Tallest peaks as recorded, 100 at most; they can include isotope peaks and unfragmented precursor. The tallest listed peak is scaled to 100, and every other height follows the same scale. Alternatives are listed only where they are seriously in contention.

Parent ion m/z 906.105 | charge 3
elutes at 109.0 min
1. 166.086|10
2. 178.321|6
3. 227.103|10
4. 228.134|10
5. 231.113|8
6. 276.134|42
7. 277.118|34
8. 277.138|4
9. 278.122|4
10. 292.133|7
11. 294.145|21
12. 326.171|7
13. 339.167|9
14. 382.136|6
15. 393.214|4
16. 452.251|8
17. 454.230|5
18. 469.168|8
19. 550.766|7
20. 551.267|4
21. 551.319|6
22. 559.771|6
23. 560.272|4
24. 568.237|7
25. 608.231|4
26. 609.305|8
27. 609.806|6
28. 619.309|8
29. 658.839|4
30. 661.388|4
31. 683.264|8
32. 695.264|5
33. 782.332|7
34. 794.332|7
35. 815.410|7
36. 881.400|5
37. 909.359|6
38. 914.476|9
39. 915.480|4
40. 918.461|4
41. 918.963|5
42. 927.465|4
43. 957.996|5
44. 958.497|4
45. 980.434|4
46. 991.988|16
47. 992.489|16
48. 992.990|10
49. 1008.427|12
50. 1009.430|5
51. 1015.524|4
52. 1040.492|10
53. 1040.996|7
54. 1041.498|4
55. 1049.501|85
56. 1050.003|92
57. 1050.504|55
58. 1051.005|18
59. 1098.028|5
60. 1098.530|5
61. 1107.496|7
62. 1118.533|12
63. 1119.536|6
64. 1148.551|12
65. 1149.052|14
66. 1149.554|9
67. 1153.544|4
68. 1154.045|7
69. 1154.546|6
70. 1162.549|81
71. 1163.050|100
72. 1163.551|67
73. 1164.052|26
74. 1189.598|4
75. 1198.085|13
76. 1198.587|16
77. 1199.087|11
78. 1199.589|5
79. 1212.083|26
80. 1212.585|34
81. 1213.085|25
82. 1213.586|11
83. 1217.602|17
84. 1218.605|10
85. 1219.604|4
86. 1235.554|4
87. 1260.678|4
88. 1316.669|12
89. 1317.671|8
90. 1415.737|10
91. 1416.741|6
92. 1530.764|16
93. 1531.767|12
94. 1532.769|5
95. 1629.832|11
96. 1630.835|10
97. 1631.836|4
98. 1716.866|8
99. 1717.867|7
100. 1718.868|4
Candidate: MISRTPEVTCVVVDVSHEDPEVQF (prob. 99%)
Modifications: none; Formula: C117H186N30O40S2; Monoisotopic mass: 2715.2884 Da; Share of listed intensity explained: 83%; Measured neutral mass: 2715.293 Da; Residues whose order the peaks leave open: M1-E7
Peaks accounted for: y1 (166.086), y2 (294.145), y3 (393.214), y5 (619.309), b7 (815.410), b8 (914.476), b9 (1015.524), b10 (1118.533), b10(2+) (559.771), b11 (1217.602), b11(2+) (609.305), b12 (1316.669), b12(2+) (658.839), b13 (1415.737), b14 (1530.764), b15 (1629.832), b16 (1716.866), b17(2+) (927.465), b18(2+) (991.988), b19(2+) (1049.501), b20(2+) (1098.028), b21(2+) (1162.549), b22(2+) (1212.083), y2-H2O (276.134), y2-NH3 (277.118), b10-H2O(2+) (550.766), b17-H2O(2+) (918.461), b19-H2O(2+) (1040.492), b21-H2O(2+) (1153.544), int PE (227.103), int VQ (228.134), int PEV (326.171), int HED (382.136), int PEVQ (454.230), int SHED (469.168), y2-H2O M+1 (277.138), y2-NH3 M+1 (278.122), b10-H2O(2+) M+1 (551.267), b10(2+) M+1 (560.272), b11(2+) M+1 (609.806), b8 M+1 (915.480), b17-H2O(2+) M+1 (918.963), b18(2+) M+1 (992.489), b18(2+) M+2 (992.990), b19-H2O(2+) M+1 (1040.996), b19-H2O(2+) M+2 (1041.498), b19(2+) M+1 (1050.003), b19(2+) M+2 (1050.504), b19(2+) M+3 (1051.005), b20(2+) M+1 (1098.530), b10 M+1 (1119.536), b21-H2O(2+) M+1 (1154.045), b21-H2O(2+) M+2 (1154.546), b21(2+) M+1 (1163.050), b21(2+) M+2 (1163.551), b21(2+) M+3 (1164.052), b22(2+) M+1 (1212.585), b22(2+) M+2 (1213.085), b22(2+) M+3 (1213.586), b11 M+1 (1218.605), b11 M+2 (1219.604), b12 M+1 (1317.671), b13 M+1 (1416.741), b14 M+1 (1531.767), b14 M+2 (1532.769), b15 M+1 (1630.835), b15 M+2 (1631.836), b16 M+1 (1717.867), b16 M+2 (1718.868)

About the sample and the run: Organism: Homo sapiens. Conditions of this sample: method: Orbitrap Fusion Lumos, chymotrypsin digest, EThcD. For digestion, chymotrypsin was used. Note that fragmentation was by HCD.